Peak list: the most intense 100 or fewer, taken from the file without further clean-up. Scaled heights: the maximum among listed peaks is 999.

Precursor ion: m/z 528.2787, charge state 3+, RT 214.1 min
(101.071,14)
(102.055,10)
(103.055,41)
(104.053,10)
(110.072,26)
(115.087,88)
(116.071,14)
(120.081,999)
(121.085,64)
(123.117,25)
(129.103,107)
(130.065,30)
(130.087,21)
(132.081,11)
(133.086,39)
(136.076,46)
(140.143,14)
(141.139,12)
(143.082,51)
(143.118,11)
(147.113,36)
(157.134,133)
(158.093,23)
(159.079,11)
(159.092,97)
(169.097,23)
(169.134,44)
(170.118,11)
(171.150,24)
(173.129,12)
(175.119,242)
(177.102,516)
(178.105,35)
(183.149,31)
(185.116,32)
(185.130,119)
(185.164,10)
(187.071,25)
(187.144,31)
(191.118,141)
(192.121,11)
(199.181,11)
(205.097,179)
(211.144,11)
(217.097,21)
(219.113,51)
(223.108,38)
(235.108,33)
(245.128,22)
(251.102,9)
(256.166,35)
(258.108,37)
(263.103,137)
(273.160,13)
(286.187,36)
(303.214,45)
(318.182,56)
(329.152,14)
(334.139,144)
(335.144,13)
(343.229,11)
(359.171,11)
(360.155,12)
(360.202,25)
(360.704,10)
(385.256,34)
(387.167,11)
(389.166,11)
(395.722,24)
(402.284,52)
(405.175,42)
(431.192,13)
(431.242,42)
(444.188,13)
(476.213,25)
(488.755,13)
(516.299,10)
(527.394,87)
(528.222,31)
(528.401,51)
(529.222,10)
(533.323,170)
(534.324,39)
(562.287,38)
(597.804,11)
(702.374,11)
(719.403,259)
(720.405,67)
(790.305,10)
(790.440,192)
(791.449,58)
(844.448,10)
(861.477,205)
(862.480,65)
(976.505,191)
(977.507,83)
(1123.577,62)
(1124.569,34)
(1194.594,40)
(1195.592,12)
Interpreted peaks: 175.119 y1, 303.214 y2, 402.284 y3, 533.323 y4, 719.403 y5, 360.202 y5++, 790.440 y6, 395.722 y6++, 861.477 y7, 431.242 y7++, 976.505 y8, 488.755 y8++, 1123.577 y9, 562.287 y9++, 597.804 y10++, 205.097 b2, 318.182 b3, 158.093 y1-NH3, 286.187 y2-NH3, 385.256 y3-NH3, 516.299 y4-NH3, 702.374 y5-NH3, 844.448 y7-NH3, 177.102 a2, 115.087 internal-AA-CO, 143.082 internal-AA, 157.134 internal-LA-CO, 185.130 internal-LA, 187.071 internal-DA, 191.118 internal-AF-CO, 219.113 internal-AF, 235.108 internal-FD-CO, 256.166 internal-LAA, 258.108 internal-DAA, 263.103 internal-FD, 334.139 internal-AFD, 389.166 internal-AWM, 405.175 internal-AAFD, 444.188 internal-DAAW, 104.053 imm. M, 120.081 imm. F, 159.092 imm. W, 121.085 imm. F 13C, 178.105 a2 13C, 192.121 internal-AF-CO 13C, 335.144 internal-AFD 13C, 360.704 y5++ 13C, 534.324 y4 13C, 720.405 y5 13C, 791.449 y6 13C, 862.480 y7 13C, 977.507 y8 13C
Suggested sequence: GFLAAFDAAWMVKR 99%
Modifications: none
Formula: C75H111N19O17S
Error: +1.1 ppm
Explained intensity: 81%
Source protein: [F-actin]-monooxygenase MICAL1 (MICAL1, Q8TDZ2)
Observed mass: 1581.814 Da
Order not fixed by the main ion series: G1-F2

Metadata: The sample derives from Homo sapiens. Sample conditions: material: peripheral blood mononuclear cells; treatment: inflammatory stimulation; extract: cytoplasmic protein fraction; method: Q Exactive, shotgun LC-MS/MS. The proteins had been digested by trypsin. The experiment used HCD for fragmentation.